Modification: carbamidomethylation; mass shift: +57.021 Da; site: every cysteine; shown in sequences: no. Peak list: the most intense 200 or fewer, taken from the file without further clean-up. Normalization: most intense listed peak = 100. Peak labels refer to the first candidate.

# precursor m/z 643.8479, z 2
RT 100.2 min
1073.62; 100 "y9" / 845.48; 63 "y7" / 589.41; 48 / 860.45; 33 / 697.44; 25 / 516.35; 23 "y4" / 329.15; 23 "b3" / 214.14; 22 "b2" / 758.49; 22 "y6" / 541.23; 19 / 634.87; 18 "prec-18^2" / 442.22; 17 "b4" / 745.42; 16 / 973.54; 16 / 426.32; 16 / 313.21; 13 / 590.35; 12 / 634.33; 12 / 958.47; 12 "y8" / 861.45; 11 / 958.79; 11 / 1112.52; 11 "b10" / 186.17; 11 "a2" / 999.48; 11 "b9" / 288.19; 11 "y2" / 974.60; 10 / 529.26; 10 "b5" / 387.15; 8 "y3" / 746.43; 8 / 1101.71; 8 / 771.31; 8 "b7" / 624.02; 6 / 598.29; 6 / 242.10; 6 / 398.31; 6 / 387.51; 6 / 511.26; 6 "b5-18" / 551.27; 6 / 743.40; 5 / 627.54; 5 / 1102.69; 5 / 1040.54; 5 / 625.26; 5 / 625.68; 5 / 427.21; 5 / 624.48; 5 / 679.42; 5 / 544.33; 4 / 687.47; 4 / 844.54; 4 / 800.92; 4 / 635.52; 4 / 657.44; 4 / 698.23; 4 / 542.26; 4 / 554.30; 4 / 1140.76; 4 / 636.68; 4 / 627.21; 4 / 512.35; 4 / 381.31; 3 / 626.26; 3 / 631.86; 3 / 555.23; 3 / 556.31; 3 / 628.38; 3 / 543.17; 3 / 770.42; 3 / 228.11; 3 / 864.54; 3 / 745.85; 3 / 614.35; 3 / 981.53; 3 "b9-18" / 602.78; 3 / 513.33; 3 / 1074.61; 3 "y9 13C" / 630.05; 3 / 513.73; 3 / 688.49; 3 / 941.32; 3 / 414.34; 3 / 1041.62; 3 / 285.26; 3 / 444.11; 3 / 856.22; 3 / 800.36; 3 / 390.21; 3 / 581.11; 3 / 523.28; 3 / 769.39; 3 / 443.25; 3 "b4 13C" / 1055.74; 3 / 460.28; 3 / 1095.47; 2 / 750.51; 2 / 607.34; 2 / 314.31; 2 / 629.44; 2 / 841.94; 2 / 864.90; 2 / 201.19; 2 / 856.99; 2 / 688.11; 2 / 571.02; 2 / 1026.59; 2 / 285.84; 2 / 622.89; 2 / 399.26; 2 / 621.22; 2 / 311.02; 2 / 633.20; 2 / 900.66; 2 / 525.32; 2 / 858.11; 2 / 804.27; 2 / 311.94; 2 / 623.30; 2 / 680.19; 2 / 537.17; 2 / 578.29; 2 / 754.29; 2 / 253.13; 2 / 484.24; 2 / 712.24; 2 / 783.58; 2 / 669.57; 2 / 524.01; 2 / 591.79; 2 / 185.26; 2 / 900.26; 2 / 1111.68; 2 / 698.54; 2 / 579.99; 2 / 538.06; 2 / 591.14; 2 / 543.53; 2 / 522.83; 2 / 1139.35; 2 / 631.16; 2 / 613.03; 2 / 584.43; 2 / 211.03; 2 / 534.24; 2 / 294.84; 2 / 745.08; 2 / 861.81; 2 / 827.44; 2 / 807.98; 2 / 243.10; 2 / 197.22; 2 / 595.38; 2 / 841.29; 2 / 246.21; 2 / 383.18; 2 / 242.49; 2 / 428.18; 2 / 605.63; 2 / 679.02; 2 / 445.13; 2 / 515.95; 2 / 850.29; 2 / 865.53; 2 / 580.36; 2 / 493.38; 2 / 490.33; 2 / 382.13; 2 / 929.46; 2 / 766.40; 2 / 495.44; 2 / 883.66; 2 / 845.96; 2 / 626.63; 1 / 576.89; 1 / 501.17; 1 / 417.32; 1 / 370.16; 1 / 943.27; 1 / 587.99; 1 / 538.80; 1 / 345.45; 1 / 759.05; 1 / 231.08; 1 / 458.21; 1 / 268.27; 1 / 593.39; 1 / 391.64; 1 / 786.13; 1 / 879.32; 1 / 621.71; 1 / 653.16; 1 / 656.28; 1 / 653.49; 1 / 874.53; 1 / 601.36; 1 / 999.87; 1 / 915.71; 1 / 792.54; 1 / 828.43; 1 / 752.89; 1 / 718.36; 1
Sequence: NVDLSLEEVLR
Match probability: 99%
Formula: C55H95N15O20; Calculated monoisotopic mass: 1285.6878 Da; Explained intensity: 36%; Bond coverage: 8 of 10; Source protein: cGMP-dependent protein kinase (AB1Y20_004372, A0AB34IWC7); Position in protein: 487-497; Species: Prymnesium parvum; Residues whose order the peaks leave open: N1-V2, L6-E7

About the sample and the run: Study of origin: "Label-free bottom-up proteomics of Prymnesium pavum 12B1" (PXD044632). This one is from Prymnesium parvum. The sample: strain: 12B1; material: lyophilized cell pellet; extract: tryptic peptides (urea/SDS lysate). Peptides were generated by digestion with trypsin. Instrument: Orbitrap Fusion; fragmentation: CID. MS2 resolution: low (0.5 m/z tolerance).